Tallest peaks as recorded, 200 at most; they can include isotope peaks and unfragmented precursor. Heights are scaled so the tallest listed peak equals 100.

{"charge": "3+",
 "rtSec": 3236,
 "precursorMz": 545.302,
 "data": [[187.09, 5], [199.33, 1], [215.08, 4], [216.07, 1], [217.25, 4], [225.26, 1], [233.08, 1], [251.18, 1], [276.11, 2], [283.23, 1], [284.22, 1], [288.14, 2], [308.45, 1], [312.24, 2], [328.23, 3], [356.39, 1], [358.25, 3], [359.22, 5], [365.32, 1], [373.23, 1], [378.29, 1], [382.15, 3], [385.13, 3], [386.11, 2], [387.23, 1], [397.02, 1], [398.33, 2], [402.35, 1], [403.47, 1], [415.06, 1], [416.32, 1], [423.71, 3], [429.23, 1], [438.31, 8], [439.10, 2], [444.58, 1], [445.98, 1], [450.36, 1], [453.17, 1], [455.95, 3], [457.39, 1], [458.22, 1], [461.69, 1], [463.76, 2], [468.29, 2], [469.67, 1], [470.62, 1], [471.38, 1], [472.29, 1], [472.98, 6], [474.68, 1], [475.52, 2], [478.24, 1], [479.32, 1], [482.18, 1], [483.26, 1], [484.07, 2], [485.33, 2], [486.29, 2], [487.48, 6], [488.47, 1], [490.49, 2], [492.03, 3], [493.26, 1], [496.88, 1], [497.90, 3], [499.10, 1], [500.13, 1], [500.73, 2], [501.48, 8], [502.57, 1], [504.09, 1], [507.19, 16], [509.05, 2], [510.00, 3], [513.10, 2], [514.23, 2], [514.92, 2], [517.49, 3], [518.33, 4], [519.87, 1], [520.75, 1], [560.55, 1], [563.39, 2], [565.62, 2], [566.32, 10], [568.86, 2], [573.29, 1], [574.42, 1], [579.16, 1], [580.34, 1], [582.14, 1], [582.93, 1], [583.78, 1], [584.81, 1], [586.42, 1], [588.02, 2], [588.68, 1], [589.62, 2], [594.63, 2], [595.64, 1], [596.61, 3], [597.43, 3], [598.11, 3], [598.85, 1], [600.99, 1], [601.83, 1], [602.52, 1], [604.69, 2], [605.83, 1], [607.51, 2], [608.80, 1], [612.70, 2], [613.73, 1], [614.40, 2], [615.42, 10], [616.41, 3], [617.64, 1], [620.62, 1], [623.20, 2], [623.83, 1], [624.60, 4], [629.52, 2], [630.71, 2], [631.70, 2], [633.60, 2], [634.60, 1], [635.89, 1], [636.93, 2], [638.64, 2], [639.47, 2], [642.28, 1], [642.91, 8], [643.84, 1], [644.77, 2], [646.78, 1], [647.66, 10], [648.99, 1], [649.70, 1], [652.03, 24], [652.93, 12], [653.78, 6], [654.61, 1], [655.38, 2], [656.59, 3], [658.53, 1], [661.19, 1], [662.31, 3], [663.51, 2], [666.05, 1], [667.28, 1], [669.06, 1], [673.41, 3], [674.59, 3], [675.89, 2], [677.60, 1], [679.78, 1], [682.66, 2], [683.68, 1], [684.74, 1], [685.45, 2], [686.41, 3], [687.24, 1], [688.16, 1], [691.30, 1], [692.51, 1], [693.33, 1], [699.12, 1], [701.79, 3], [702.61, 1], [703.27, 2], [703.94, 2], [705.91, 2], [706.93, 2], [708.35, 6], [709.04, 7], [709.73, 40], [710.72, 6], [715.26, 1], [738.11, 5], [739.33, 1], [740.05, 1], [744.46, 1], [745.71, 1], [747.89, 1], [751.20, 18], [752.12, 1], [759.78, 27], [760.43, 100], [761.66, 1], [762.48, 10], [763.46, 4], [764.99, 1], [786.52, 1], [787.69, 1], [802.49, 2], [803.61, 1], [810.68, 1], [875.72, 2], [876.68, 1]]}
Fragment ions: 217.25 y2; 518.33 y9²⁺; 215.08 b2; 709.73 b13²⁺; 615.42 b11-H2O²⁺; 187.09 a2; 507.19 y14³⁺ or b14³⁺; 751.20 b14-H2O²⁺ or y14-H2O²⁺; 759.78 b14²⁺ or y14²⁺
Top hit: DVGKKATERVYGITP
Conf.: 0.90
Calculated mass: 1632.8835 Da; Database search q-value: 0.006; Protein: Cys-Gly metallodipeptidase dug1 (dug1, Q9P6I2); Location: 396-410

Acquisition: organism=Schizosaccharomyces pombe OY26. Experimental condition: strain: oy26; material: whole cell lysate; extract: in-gel digest with AspN. Digestion: Asp-N. Mass spectrometer: LTQ Orbitrap Elite. Fragmentation method: CID. Fragment m/z values are accurate only to about 0.5.